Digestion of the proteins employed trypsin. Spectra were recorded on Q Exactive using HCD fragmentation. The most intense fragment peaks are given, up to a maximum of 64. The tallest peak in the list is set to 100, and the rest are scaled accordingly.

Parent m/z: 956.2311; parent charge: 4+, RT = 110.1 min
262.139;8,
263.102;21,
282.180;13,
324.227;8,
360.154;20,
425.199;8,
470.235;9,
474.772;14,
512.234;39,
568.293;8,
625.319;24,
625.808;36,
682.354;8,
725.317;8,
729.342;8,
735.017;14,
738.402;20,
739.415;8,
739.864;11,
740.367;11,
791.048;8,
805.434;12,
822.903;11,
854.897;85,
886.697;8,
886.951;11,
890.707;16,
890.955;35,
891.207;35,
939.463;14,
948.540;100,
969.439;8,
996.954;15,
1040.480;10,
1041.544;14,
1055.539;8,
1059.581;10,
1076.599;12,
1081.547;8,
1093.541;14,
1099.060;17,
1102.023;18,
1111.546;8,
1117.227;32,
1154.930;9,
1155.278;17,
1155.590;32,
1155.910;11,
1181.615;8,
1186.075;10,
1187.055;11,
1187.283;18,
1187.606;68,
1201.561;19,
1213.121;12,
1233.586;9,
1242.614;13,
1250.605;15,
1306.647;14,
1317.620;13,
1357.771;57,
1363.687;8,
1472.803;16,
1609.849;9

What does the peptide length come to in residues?
35 residues.

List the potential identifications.
DFPIANGDRQSPVDIDTATAQHDPALQPLLISYDK
Certainty: 0.99

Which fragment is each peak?
262.14 = y2 | 425.20 = y3 | 512.23 = y4 | 625.32 = y5 | 738.40 = y6 | 948.54 = y8 | 474.77 = y8(2+) | 1076.60 = y9 | 1357.77 = y12 | 1472.80 = y13 | 1609.85 = y14 | 805.43 = y14(2+) | 1041.54 = y19(2+) | 1099.06 = y20(2+) | 1155.59 = y21(2+) | 1213.12 = y22(2+) | 1055.54 = y29(3+) | 1093.54 = y30(3+) | 1117.23 = y31(3+) | 1154.93 = y32(3+) | 1187.28 = y33(3+) | 890.71 = y33(4+) | 263.10 = b2 | 360.15 = b3 | 1201.56 = b11 | 1059.58 = y9-17 | 969.44 = b9-17 | 282.18 = internal PIA | 324.23 = internal PLL | 890.96 = y33(4+) iso1 | 891.21 = y33(4+) iso2